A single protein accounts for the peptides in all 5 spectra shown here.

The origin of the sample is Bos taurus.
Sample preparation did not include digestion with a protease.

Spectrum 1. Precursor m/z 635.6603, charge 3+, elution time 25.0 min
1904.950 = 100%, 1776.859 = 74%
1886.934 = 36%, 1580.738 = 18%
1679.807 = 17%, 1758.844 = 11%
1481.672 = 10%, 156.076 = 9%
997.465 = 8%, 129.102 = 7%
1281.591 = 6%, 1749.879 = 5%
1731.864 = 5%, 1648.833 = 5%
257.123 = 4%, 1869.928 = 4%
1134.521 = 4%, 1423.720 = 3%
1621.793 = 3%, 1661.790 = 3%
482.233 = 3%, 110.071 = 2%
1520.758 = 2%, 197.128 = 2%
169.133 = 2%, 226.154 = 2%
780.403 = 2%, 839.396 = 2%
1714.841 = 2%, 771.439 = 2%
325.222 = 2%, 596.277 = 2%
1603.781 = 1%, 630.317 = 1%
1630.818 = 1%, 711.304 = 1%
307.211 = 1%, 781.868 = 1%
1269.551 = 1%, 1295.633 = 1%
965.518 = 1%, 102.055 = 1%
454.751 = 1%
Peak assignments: y1 +H 156.08 | y2 +T 257.12 | y4 +PQ 482.23 | y5 +N 596.28 | y6 +D 711.30 | y7 +K 839.40 | y9 +GT 997.47 | y10 +H 1134.52 | y11 +F 1281.59 | y13 +AE 1481.67 | y14 +V 1580.74 | y15 +V 1679.81 | y16 +P 1776.86 | b2 +KP 226.15 | b3 +V 325.22 | b7 771.44 | b8++ +H 454.75 | b9 +G 965.52 | b13 1423.72 | b15 +PQ 1648.83 | b16 +T 1749.88 | y14-H2O++ 781.87 | y15-H2O 1661.79 | y16-H2O 1758.84 | b3-H2O 307.21 | b15-H2O 1630.82 | b16-H2O 1731.86 | parent 1904.95 | internal PV-CO 169.13 | internal PV 197.13 | imm E 102.06 | imm H 110.07
Peptide call: KPVVAEFHGTKDNPQTH, near certain

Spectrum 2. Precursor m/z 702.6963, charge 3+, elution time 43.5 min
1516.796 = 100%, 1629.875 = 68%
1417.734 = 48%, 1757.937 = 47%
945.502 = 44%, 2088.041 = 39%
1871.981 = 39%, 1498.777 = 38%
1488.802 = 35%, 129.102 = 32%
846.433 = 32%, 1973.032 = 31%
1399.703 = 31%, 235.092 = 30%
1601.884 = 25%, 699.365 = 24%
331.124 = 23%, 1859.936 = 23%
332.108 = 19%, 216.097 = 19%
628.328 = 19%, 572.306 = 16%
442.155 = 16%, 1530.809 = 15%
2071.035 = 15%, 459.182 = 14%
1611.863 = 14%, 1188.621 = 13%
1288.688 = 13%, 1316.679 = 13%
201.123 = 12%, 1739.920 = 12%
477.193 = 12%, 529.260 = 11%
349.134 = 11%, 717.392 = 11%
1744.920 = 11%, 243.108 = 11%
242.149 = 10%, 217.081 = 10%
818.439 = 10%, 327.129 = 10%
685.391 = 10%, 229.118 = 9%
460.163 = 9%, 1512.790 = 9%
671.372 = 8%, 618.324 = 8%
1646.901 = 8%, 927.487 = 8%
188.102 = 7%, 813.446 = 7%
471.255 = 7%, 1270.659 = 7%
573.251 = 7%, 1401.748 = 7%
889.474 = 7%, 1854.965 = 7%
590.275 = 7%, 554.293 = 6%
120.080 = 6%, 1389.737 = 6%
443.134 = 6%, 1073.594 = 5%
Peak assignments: y2 +TD 235.09 | y3 +N 349.13 | y4 +Q 477.19 | y5 +I 590.28 | b2 +VE 229.12 | b5 +KGD 529.26 | b6 +V 628.33 | b7 +A 699.37 | b8 +F 846.43 | b9 +V 945.50 | b10 +K 1073.59 | b11 +D 1188.62 | b12 +Q 1316.68 | b13 +T 1417.73 | b14 +V 1516.80 | b15 +I 1629.88 | b16 +Q 1757.94 | b17 +N 1871.98 | b18 +T 1973.03 | y2-H2O 217.08 | y3-H2O 331.12 | y3-NH3 332.11 | y4-H2O 459.18 | y4-NH3 460.16 | y5-NH3 573.25 | y17-H2O 1859.94 | b9-H2O 927.49 | b14-H2O 1498.78 | b15-H2O 1611.86 | b16-H2O 1739.92 | b17-NH3 1854.97 | a2 201.12 | a7 671.37 | a8 818.44 | a12 1288.69 | a13 1389.74 | a14 1488.80 | a15 1601.88 | internal NT-CO 188.10 | internal NT 216.10 | internal IQ 242.15 | internal QN 243.11 | internal VKDQ 471.26 | imm F 120.08
Peptide call: VEKGDVAFVKDQTVIQNTD, near certain

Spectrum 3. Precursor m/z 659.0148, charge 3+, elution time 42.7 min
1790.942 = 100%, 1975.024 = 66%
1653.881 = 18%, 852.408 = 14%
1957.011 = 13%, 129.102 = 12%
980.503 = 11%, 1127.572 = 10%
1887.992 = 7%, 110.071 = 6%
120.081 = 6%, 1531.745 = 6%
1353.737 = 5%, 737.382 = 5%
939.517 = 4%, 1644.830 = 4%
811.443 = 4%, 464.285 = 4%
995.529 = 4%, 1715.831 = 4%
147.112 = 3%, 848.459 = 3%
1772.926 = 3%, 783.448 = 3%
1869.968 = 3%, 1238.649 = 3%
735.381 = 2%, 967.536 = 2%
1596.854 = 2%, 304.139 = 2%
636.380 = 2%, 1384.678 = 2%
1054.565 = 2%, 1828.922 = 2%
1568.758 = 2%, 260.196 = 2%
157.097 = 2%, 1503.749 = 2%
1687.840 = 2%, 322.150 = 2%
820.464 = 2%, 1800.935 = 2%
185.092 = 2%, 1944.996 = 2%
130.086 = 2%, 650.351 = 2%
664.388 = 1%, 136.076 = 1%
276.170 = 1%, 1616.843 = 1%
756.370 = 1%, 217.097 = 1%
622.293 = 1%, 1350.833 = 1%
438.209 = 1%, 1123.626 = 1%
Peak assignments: y1 +K 147.11 | y2 +L 260.20 | y4 +GF 464.29 | y6 +AD 650.35 | y7 +S 737.38 | y8 +D 852.41 | y9 +K 980.50 | y10 +F 1127.57 | y12 +LL 1353.74 | y14 +KD 1596.85 | y15 +G 1653.88 | y16 +H 1790.94 | y17 +P 1887.99 | b2 +SP 185.09 | b3 +H 322.15 | b6 +GKD 622.29 | b7 +L 735.38 | b8 +L 848.46 | b9 +F 995.53 | b10 +K 1123.63 | b11 +D 1238.65 | b14++ +SAD 756.37 | b15 +G 1568.76 | b16 +F 1715.83 | b17 +L 1828.92 | y1-H2O 129.10 | y1-NH3 130.09 | y16-H2O 1772.93 | y17-H2O 1869.97 | b3-H2O 304.14 | a2 157.10 | a8 820.46 | a9 967.54 | a16 1687.84 | a17 1800.94 | parent 1975.02 | internal FK 276.17 | internal HGKD 438.21 | imm H 110.07 | imm F 120.08
Peptide call: SPHGKDLLFKDSADGFLK, near certain

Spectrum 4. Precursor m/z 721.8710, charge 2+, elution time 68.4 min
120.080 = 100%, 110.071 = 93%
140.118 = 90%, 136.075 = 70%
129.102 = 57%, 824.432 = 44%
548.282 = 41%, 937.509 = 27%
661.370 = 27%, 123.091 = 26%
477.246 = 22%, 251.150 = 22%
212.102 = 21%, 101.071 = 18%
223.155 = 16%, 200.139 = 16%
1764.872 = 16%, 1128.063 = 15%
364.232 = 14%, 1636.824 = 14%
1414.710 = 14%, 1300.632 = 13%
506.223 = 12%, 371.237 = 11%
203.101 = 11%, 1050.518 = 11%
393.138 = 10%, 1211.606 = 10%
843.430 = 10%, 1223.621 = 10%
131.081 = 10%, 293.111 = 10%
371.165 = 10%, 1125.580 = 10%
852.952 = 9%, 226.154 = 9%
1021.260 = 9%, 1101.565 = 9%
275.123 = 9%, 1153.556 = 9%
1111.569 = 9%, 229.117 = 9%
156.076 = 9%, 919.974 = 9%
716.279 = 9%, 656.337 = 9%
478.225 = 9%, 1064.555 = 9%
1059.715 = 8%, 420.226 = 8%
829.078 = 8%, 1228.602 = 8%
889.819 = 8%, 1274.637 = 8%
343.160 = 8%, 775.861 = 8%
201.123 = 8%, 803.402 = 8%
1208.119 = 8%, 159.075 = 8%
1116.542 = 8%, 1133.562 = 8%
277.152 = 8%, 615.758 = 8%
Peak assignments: y4 420.23 | y5 +G 477.25 | y6 +A 548.28 | y7 +I 661.37 | y8 +Y 824.43 | y9 +L 937.51 | b2 +LD 229.12 | b4 +GG 343.16 | b5 +Y 506.22 | a2 201.12 | a5 478.23 | internal DGGY 393.14 | imm Y 136.08
Peptide call: LDGGYLYIAGKCGL, near certain

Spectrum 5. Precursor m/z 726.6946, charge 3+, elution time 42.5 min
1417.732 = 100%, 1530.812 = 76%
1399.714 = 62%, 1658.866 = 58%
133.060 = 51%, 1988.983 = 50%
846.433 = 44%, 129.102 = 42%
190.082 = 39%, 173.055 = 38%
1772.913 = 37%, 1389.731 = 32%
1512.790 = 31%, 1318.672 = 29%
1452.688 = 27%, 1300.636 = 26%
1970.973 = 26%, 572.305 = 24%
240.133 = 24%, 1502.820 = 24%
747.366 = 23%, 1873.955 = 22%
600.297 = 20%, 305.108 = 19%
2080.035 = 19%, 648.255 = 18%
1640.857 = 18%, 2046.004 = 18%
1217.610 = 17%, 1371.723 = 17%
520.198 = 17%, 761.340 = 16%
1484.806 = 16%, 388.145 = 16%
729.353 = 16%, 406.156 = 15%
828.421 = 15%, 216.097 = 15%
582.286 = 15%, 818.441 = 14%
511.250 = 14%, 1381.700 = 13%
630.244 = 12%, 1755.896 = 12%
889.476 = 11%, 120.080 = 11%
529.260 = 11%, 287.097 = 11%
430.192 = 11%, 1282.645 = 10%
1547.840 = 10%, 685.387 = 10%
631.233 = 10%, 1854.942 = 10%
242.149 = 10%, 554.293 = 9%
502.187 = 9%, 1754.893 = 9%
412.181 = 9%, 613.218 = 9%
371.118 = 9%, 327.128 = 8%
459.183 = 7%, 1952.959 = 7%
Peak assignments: y1 +N 133.06 | y2 +G 190.08 | y3 +D 305.11 | y4 +T 406.16 | y5 +N 520.20 | y6 +Q 648.26 | y7 +I 761.34 | b4 430.19 | b5 +V 529.26 | b6 +A 600.30 | b7 +F 747.37 | b8 +V 846.43 | b11 +KDQ 1217.61 | b13 +TV 1417.73 | b14 +I 1530.81 | b15 +Q 1658.87 | b16 +N 1772.91 | b17 +T 1873.96 | b18 +D 1988.98 | b19 +G 2046.00 | y2-NH3 173.06 | y3-H2O 287.10 | y4-H2O 388.15 | y5-H2O 502.19 | y6-H2O 630.24 | y6-NH3 631.23 | b2-H2O 240.13 | b4-H2O 412.18 | b5-H2O 511.25 | b6-H2O 582.29 | b7-H2O 729.35 | b8-H2O 828.42 | b13-H2O 1399.71 | b14-H2O 1512.79 | b15-H2O 1640.86 | b16-H2O 1754.89 | b16-NH3 1755.90 | b18-H2O 1970.97 | a6 572.31 | a8 818.44 | a13 1389.73 | a14 1502.82 | internal NT 216.10 | internal IQ 242.15 | internal QNTD 459.18 | imm F 120.08
Peptide call: EKGDVAFVKDQTVIQNTDGN, near certain

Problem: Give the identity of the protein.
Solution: Serotransferrin (TF, Q29443).

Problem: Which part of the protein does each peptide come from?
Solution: KPVVAEFHGTKDNPQTH (96-112), SPHGKDLLFKDSADGFLK (310-327), LDGGYLYIAGKCGL (413-426), VEKGDVAFVKDQTVIQNTD (551-569), EKGDVAFVKDQTVIQNTDGN (552-571).

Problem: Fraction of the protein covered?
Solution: Coverage: 70 of 704 residues, 10%.